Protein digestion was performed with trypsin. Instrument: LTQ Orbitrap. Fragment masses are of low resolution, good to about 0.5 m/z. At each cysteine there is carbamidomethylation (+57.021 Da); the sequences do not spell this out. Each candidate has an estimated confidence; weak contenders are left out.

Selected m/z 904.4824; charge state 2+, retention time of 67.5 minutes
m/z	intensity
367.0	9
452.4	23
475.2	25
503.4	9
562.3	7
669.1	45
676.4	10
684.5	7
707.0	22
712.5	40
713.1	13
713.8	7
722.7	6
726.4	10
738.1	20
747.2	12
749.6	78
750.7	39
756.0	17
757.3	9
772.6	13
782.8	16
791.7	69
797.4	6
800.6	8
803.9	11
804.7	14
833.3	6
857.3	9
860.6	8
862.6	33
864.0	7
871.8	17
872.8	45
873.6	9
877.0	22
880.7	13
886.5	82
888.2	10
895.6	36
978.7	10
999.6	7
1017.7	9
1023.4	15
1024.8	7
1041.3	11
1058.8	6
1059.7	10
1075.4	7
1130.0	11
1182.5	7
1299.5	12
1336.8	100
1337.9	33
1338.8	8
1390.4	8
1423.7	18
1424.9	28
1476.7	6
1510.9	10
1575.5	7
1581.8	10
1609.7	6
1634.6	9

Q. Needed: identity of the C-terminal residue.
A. Arginine, symbol R.

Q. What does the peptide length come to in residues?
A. 17 residues.

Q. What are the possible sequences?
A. IIASSPDM[+15.9949]DLPTVSALR[+6.0201]
Reliability: very high

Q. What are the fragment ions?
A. 452.4: y4; 669.1: y12++; 684.5: b7; 712.5: y13++; 749.6: y7; 750.7: y7 iso1; 756.0: y14++; 791.7: y15++; 862.6: y8; 895.6: parent-H2O++; 1059.7: b10; 1336.8: y12; 1337.9: y12 iso1; 1423.7: y13; 1510.9: y14; 1581.8: y15; 1609.7: b16-H2O